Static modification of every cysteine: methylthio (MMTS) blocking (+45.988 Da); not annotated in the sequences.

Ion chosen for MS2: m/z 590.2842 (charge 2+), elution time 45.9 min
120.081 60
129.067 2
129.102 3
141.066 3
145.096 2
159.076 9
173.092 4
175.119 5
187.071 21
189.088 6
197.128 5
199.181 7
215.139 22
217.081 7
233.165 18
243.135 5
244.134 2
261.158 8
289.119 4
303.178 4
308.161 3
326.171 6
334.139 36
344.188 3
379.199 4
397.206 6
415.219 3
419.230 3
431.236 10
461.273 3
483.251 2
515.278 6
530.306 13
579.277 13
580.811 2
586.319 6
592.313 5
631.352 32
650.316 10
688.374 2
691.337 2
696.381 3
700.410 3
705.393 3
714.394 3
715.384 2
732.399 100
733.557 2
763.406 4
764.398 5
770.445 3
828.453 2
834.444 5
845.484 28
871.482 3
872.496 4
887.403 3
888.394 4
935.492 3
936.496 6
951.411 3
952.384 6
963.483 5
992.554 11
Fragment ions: 261.16: y_2, 217.08: b_2, 189.09: a_2, 834.44: y_7, 592.31: y_5, 963.48: y_8, 461.27: y_4, 129.10: y_1-H2O, 705.39: y_6, 688.37: y_6-NH3
Candidate: SEEEIMSINK - probable
Modified residues: none | Elemental formula: C48H82N12O20S | Monoisotopic mass: 1178.5489 Da | Mass error: +4.2 ppm | Backbone bonds with an ion: 6 of 9 | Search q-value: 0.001 | Measured neutral mass: 1178.554 Da | Order not fixed by the main ion series: S1-E2, S7-I8, N9-K10
Likely co-fragmented peptide: EITALAPSTM(+15.99)K/2 at m/z 589.31, with 243.14: b_2, 415.22: b_4, 650.32: y_6, 763.41: y_7, 935.49: y_9

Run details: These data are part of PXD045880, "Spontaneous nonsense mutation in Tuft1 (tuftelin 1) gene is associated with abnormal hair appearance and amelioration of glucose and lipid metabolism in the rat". Organism(s): Rattus norvegicus. Conditions of this sample: strain: BXH6 recombinant inbred; material: liver; genotype: wild type. Enzyme: trypsin. Spectra were acquired by HCD fragmentation; the instrument was Orbitrap Exploris 480.